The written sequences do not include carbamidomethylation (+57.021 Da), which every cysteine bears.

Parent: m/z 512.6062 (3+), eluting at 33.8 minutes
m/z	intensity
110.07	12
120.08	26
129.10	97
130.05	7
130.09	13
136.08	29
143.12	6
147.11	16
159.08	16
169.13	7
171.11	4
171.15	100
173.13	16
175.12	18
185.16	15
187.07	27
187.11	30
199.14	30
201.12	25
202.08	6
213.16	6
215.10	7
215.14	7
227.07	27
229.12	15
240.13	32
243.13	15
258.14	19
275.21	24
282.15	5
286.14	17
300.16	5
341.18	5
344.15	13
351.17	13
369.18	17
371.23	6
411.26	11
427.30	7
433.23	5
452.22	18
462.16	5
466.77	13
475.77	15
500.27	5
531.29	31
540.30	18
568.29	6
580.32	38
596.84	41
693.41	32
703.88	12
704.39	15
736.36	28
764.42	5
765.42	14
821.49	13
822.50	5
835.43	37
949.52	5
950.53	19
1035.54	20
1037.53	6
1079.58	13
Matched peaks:
b1: 130.05
imm. Y: 136.08
y1: 175.12
b2-H2O: 227.07
y4-NH3(2+): 282.15
b3: 344.15
int. EKI: 371.23
y6(2+): 411.26
y3: 452.22
y7-H2O(2+): 466.77
y7(2+): 475.77
int. IEEK: 500.27
y8-H2O(2+): 531.29
y8(2+): 540.30
y4: 580.32
y9(2+): 596.84
y5: 693.41
y11(2+): 703.88
y11(2+) isotope: 704.39
y6: 821.49
y7: 950.53
y8: 1079.58
Top candidate: [Acetyl]-SDVIEEKIKNYR (prob. 99%)
Mods: acetylation on the N-terminus; Mass error: -1.5 ppm; Share of listed intensity explained: 34%; Protein: Cytochrome c oxidase subunit (CX6B1, B5XGH0); Precursor neutral mass: 1534.797 Da; Order not shown by the fragments: D2-V3, N10-Y11

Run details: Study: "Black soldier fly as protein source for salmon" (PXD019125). Source organism: Salmo salar. The study tested how diets with graded levels of black soldier fly larvae meal or paste, replacing part of the protein of a fishmeal and plant protein control diet, affect gut health, immune response and the skin mucus proteome of pre-smolt Atlantic salmon. Seven diets (two controls, three larvae meal levels, two larvae paste levels) were fed to triplicate tanks for seven weeks, and skin mucus from three fish per diet was analysed by label-free proteomics. Experimental condition: material: skin mucus; time: 7 weeks of feeding. Digestion of the proteins employed trypsin. MS/MS on Q Exactive, fragmentation by HCD.